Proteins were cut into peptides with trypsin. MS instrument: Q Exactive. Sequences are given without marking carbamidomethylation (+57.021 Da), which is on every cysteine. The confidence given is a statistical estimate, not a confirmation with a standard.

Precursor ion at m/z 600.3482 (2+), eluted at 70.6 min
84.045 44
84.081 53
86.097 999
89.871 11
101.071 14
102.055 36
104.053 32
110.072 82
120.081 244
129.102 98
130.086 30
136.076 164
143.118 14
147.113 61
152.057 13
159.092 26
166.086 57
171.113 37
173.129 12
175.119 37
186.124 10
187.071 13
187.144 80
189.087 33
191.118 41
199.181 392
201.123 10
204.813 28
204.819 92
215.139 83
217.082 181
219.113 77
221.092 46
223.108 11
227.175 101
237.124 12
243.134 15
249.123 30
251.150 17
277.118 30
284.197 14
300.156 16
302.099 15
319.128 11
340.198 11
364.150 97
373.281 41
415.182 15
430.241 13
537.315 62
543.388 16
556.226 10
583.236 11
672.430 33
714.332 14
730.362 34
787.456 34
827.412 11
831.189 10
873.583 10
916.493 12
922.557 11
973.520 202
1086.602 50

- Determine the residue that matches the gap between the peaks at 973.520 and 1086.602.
  The gap amounts to 113.082; the matching residue is leucine or isoleucine (L/I) at residue mass 113.084.

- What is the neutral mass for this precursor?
  Using (m/z − 1.00728) × 2, the mass is 1198.682 Da.

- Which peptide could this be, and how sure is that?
  ILGEDEGLILK, 0.99

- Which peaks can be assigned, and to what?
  {"imm(E-H2O)": 84.045, "imm(K-NH3)": 84.081, "imm(L/I)": 86.097, "imm(E)": 102.055, "y1-H2O": 129.102, "y1-NH3": 130.086, "internal LG-CO": 143.118, "y1": 147.113, "internal LG": 171.113, "internal GE": 187.071, "a2": 199.181, "b2": 227.175, "b3": 284.197, "internal LGE": 300.156, "internal GED": 302.099, "y3": 373.281, "internal LGED": 415.182, "y5": 543.388, "y6": 672.430, "b7": 714.332, "y7": 787.456, "b8": 827.412, "y8": 916.493, "y9": 973.520, "y10": 1086.602}

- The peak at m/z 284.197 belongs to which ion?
  m/z 284.197 = b3; the first 3 residues (ILG), charge 1+.

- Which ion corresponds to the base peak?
  mz=86.097; ion=imm(L/I); description=the immonium ion of leucine or isoleucine

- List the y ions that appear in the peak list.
  y1, y3, y5, y6, y7, y8, y9 and y10.

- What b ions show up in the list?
  b2, b3, b7 and b8.